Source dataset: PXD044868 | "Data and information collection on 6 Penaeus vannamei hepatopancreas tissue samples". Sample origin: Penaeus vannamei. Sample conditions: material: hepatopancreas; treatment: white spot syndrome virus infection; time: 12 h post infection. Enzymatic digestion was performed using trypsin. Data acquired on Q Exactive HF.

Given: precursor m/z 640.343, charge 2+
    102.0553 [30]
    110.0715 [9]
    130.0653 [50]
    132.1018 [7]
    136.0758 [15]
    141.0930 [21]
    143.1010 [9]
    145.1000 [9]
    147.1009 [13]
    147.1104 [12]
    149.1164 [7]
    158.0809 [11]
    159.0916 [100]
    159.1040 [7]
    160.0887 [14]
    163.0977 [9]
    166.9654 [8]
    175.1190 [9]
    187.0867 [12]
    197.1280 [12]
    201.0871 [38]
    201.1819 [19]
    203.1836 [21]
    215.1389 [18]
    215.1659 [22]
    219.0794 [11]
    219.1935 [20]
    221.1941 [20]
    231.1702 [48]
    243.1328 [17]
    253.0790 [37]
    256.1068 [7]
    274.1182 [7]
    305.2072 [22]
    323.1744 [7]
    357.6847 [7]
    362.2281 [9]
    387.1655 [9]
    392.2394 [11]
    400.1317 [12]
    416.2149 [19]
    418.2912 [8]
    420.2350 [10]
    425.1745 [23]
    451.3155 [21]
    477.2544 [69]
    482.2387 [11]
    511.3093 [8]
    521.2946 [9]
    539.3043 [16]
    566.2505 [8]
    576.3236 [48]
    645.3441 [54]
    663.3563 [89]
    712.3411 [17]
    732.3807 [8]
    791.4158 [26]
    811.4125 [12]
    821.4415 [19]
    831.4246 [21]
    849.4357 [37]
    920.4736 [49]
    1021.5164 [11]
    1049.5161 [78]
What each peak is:
y2 +LV 231.1702
b1 +(itraq8)-G 362.2281
b2 +D 477.2544
b3 +V 576.3236
b4 +S 663.3563
b5 +W 849.4357
b6 +A 920.4736
b7 +E 1049.5161
b4-H2O 645.3441
b5-H2O 831.4246
a5 821.4415
a7 1021.5164
internal AE 201.0871
internal EL-CO 215.1389
internal EL 243.1328
internal SW-H2O 256.1068
internal SW 274.1182
internal WAE 387.1655
immonium E 102.0553
immonium W 159.0916
Candidate peptides: {"(itraq8)-GDVSWAELV": 0.99}
Elemental formula: C51[13C]7H90N13[15N]O18
Calculated monoisotopic mass: 1278.6763 Da
Intensity explained: 54%
Bonds covered: 7 of 8
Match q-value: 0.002
From protein: Xanthine dehydrogenase (C7M84_013571, A0A3R7NW33)
Protein's organism: Penaeus vannamei
Observed mass: 1278.671 Da
Termini: one end was not made by the enzyme
Order not shown by the fragments: L8-V9